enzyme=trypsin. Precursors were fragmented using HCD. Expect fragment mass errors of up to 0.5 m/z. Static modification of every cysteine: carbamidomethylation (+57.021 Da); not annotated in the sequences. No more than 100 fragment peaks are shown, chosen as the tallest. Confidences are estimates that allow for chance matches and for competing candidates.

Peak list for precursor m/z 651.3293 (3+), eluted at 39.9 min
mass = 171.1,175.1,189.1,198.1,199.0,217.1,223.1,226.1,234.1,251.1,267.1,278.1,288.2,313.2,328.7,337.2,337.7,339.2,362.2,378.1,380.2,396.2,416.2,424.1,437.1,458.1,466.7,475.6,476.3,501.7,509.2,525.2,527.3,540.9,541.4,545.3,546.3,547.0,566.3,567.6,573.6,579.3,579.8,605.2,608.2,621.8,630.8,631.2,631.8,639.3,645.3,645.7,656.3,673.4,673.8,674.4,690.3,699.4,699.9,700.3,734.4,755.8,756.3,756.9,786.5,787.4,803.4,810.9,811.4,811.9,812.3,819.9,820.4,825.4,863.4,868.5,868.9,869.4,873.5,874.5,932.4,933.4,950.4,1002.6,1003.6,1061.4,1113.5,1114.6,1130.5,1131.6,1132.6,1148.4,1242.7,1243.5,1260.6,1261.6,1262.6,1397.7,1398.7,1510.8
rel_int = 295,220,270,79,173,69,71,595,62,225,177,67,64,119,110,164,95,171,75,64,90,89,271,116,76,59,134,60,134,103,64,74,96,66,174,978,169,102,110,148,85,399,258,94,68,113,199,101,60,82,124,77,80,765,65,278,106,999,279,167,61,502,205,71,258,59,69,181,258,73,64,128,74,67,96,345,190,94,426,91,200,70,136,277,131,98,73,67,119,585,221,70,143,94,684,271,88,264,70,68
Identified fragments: y1 +R (175.1), y2 +L (288.2), y3 +Q (416.2), y4 +E (545.3), y5 +K (673.4), y5 2+ (337.2), y6 +L (786.5), y7 +S (873.5), y8 +E (1002.6), y8 2+ (501.7), y9 +E (1131.6), y9 2+ (566.3), y10 +E (1260.6), y10 2+ (630.8), y11 +H (1397.7), y11 2+ (699.4), y12 +L (1510.8), y12 2+ (755.8), y13 2+ +Q (819.9), y13 3+ (547.0), y14 2+ +P (868.5), y14 3+ (579.3), b2 +ES (217.1), b5 2+ +PQL (278.1), b8 +HEE (950.4), b8 2+ (475.6), y5-NH3 (656.3), y9-H2O (1113.5), y10-H2O (1242.7), y10-H2O 2+ (621.8), y13-H2O 2+ (810.9), b2-H2O (199.0), b4-H2O (424.1), b7-H2O (803.4), b8-H2O (932.4), b9-H2O (1061.4), b10-H2O (1148.4), a2 (189.1), b8-H2O 2+ or y11 3+ (466.7), y4-H2O or a5 (527.3), p-H2O 3+ (645.3), y4 13C (546.3), y6 13C (787.4), y7 13C (874.5), y8 13C (1003.6), y9 13C (1132.6), y10-H2O 13C (1243.5), y10 13C (1261.6), y11 13C (1398.7)
First choice: ESPQLHEEESLKEQLR - 0.99
Mods: none
Monoisotopic mass: 1950.9647 Da
Mass error: +0.7 ppm
Intensity explained: 64%
Bond coverage: 14 of 15
Observed mass: 1950.966 Da
Peptide ends: one end was not made by the enzyme
Residues whose order the peaks leave open: E1-S2